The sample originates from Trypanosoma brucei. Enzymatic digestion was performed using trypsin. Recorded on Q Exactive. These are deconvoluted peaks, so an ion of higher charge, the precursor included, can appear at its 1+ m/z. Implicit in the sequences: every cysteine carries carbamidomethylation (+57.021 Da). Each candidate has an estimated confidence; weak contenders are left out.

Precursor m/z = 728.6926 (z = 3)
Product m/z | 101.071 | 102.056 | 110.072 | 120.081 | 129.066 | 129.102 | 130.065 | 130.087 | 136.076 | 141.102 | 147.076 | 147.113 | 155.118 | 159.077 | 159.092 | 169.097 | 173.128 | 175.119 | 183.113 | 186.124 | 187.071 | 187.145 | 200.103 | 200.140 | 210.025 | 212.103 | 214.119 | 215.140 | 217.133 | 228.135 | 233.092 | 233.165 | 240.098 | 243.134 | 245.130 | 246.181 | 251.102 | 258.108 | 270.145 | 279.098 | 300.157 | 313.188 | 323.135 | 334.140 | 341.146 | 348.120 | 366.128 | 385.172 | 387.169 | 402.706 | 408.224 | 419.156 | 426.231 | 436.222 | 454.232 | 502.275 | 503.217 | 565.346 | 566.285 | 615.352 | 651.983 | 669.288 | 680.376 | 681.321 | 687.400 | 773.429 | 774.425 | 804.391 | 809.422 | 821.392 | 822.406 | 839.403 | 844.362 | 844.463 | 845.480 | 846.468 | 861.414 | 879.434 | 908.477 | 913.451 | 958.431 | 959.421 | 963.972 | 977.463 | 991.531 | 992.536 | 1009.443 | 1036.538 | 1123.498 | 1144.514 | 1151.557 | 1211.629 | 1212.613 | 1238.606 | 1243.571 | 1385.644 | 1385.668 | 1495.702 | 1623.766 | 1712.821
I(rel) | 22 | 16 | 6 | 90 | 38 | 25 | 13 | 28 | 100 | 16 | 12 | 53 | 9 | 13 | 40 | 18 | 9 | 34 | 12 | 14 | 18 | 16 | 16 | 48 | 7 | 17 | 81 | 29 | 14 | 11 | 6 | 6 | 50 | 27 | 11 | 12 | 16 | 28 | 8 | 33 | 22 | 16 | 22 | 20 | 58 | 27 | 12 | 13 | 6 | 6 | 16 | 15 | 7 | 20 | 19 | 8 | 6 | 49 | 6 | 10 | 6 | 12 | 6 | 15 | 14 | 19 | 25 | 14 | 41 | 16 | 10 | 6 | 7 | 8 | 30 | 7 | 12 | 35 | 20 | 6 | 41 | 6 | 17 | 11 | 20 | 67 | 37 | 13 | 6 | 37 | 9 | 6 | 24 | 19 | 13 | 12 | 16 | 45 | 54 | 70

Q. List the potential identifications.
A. EQTLAQQFSDQVEDYRVK (almost certain, 99%)

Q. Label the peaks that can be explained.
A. 136.076 imm Y, 120.081 imm F, 1712.821 y14, 341.146 b3-18, 1623.766 y13-18, 147.113 y1, 240.098 b2-18, 565.346 y4, 1495.702 y12-18, 809.422 y6, 130.087 y1-17, 258.108 b2, 129.102 y1-18, 101.071 imm Q, 908.477 y7, 1238.606 y10, 454.232 b4-18, 963.972 y16^2, 313.188 internal LAQ, 102.056 a1, 821.392 y13^2, 1385.668 y11, 1036.538 y8, 246.181 y2, 1151.557 y9, 680.376 y5, 913.451 y15^2

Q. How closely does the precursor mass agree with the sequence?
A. From the calculated m/z, 728.6904, an error of +3.0 ppm follows.

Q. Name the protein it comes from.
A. Intraflagellar transport protein 57/55 (Tb10.26.0670, Q389K8), residues 286 to 303.

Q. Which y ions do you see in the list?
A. y1, y2, y4, y5, y6, y7, y8, y9, y10, y11, y13, y14, y15 and y16.

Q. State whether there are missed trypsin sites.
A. 1 found, after R16.